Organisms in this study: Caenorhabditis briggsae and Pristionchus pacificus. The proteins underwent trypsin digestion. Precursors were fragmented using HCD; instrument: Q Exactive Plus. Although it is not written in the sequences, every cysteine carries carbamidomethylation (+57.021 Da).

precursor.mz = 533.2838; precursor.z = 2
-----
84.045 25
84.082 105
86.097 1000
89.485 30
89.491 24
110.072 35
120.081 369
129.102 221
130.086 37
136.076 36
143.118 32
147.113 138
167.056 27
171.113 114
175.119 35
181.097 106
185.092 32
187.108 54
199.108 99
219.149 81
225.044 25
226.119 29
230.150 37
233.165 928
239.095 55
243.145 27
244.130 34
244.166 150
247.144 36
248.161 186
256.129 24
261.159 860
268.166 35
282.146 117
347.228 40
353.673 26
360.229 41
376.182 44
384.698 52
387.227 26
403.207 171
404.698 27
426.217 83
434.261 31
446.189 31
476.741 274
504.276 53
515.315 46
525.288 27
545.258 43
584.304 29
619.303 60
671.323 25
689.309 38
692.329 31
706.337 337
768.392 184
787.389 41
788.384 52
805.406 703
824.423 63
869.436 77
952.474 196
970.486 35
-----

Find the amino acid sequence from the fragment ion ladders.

With a charge of 2+, the precursor at m/z 533.2838 amounts to 1064.553 Da as a neutral molecule.

Here is the y series, read from the C-terminus and starting from water plus a proton (19.018):
y1 147.113: +128.095 = K
y3 376.182: +229.069 = a gap that fits D + N (order open)
y4 504.276: +128.094 = K
y5 619.303: +115.027 = D
y6 706.337: +87.034 = S
y8 952.474: +246.137 = a gap that fits F + V (order open)
From the last y ion up to MH+: 113.09 = L/I

b ions read from the N-terminal end; the starting point is a proton (1.007):
b2 261.159: +260.152 = a gap that fits F + L/I (order open)
b3 360.229: +99.070 = V
b? 805.406: +445.177 = residues left unassigned
Difference between MH+ less water and the last b ion: 242.14 = a gap that fits E + L/I, or K + N (order open)

Across the two ladders, b 261.159 to the complement of y 952.474: 147.07 = F
Across the two ladders, b 805.406 to the complement of y 376.182: 115.02 = D
Across the two ladders, b 805.406 to the complement of y 147.113: 114.05 = N

The matching sequence is IFVSDKDNK, which has a calculated mass of 1064.550 Da. Note that the steps do not separate L from I.

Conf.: very strong
Peak assignments: 147.11: y1 | 376.18: y3 | 504.28: y4 | 619.30: y5 | 706.34: y6 | 353.67: y6(2+) | 952.47: y8 | 476.74: y8(2+) | 261.16: b2 | 360.23: b3 | 805.41: b7 | 403.21: b7(2+) | 129.10: y1-H2O | 130.09: y1-NH3 | 243.15: y2-H2O | 244.13: y2-NH3 | 689.31: y6-NH3 | 788.38: b7-NH3 | 233.17: a2 | 187.11: internal VS | 219.15: internal FV-CO | 247.14: internal FV | 446.19: internal SDKD | 84.08: imm K-NH3 | 86.10: imm L/I | 120.08: imm F